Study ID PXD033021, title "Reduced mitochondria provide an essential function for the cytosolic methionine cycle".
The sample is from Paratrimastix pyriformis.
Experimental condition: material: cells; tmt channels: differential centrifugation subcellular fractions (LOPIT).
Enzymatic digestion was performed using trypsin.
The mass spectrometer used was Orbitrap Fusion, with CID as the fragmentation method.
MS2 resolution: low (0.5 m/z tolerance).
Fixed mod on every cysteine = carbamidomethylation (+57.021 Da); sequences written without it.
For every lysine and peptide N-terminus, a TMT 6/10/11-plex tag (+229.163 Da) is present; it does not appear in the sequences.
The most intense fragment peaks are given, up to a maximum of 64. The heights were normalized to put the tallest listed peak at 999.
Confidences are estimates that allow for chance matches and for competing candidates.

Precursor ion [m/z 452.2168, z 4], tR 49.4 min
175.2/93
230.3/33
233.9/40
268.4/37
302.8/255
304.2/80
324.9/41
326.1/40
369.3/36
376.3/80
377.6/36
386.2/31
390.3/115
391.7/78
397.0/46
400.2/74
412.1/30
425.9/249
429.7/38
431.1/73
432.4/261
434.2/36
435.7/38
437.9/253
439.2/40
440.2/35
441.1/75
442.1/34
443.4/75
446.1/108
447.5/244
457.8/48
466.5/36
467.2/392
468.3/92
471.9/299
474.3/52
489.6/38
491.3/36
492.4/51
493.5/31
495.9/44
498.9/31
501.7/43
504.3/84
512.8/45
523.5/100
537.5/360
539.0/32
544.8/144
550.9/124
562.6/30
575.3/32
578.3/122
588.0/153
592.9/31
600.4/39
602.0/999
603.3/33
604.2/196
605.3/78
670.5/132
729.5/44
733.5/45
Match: RPPAMCMEHYER (99%)
Mods: only the fixed ones
Molecular formula: C73[13C]4H121N22[15N]O21S3
Bond coverage: 7 of 11
Protein: Pre-mRNA-splicing factor cef-1 (PAPYR_7033, A0ABQ8UDV5)
Observed mass: 1804.838 Da
Peak labels: 175.2 -> y(1); 304.2 -> y(2); 467.2 -> y(3); 604.2 -> y(4); 302.8 -> y(4)^2; 733.5 -> y(5); 578.3 -> y(8)^2; 471.9 -> b(6)^2; 537.5 -> b(7)^2; 602.0 -> b(8)^2; 670.5 -> b(9)^2; 447.5 -> b(9)^3; 544.8 -> b(11)^3; 468.3 -> y(3) isotope; 605.3 -> y(4) isotope